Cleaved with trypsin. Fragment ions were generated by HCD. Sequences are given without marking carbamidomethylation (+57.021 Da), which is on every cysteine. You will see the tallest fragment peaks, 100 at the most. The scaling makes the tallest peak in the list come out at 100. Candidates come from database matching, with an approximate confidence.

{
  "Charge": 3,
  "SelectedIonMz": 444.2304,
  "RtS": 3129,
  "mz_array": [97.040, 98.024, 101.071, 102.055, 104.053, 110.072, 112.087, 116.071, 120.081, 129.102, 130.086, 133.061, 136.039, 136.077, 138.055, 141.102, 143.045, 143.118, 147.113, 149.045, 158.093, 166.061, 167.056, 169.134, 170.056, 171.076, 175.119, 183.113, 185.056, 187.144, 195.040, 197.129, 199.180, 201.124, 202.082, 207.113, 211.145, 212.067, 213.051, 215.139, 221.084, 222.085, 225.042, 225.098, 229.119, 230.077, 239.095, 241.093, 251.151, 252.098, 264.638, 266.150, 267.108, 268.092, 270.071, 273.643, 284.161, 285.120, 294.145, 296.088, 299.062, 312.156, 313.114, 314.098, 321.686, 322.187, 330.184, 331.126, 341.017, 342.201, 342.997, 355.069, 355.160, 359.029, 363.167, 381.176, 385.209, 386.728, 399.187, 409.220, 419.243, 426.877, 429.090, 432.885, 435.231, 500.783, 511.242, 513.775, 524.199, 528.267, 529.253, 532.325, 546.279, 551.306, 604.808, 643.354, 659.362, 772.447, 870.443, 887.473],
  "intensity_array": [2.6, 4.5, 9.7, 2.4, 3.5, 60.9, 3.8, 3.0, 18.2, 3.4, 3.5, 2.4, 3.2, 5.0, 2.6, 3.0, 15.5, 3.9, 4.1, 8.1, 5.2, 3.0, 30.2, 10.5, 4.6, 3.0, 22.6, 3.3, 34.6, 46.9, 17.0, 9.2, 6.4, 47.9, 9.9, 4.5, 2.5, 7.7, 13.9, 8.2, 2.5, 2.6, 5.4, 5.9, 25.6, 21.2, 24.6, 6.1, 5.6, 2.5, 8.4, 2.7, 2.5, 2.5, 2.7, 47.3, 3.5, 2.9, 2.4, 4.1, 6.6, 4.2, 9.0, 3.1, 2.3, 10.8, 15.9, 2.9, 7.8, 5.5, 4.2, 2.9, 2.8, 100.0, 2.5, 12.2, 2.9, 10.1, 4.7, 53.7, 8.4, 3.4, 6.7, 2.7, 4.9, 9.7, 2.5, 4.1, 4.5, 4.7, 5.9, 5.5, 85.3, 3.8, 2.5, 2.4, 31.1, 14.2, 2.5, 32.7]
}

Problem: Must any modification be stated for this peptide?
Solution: No, none to report.

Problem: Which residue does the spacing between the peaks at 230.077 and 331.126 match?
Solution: A residue mass of 101.048, that of threonine (T), matches the observed gap of 101.049.

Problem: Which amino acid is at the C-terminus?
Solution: Arginine (R)

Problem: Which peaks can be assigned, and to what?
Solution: 175.119 (y1 +R), 322.187 (y2 +F), 409.220 (y3 +S), 546.279 (y4 +H), 273.643 (y4^2+), 659.362 (y5 +I), 330.184 (y5^2+), 772.447 (y6 +L), 386.728 (y6^2+), 887.473 (y7 +D), 500.783 (y8^2+ +I), 551.306 (y9^2+ +T), 230.077 (b2 +DN), 331.126 (b3 +T), 158.093 (y1-NH3), 528.267 (y4-H2O), 529.253 (y4-NH3), 264.638 (y4-H2O^2+), 870.443 (y7-NH3), 435.231 (y7-H2O^2+), 212.067 (b2-H2O), 213.051 (b2-NH3), 313.114 (b3-H2O), 314.098 (b3-NH3), 202.082 (a2), 187.144 (internal-TI-CO), 197.129 (internal-TI-H2O), 201.124 (internal-ID-CO), 215.139 (internal-TI), 225.098 (internal-HS), 229.119 (internal-ID), 251.151 (internal-IH), 342.201 (internal-IDL), 110.072 (imm. H), 112.087 (imm. R-NH3), 120.081 (imm. F)

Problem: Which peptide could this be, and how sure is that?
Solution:
- DNTIDLIHSFR (prob. 99%)

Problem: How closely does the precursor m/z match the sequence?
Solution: The calculated m/z comes out at 444.2298, for an error of +1.2 ppm.

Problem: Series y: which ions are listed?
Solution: y1, y2, y3, y4, y5, y6, y7, y8 and y9.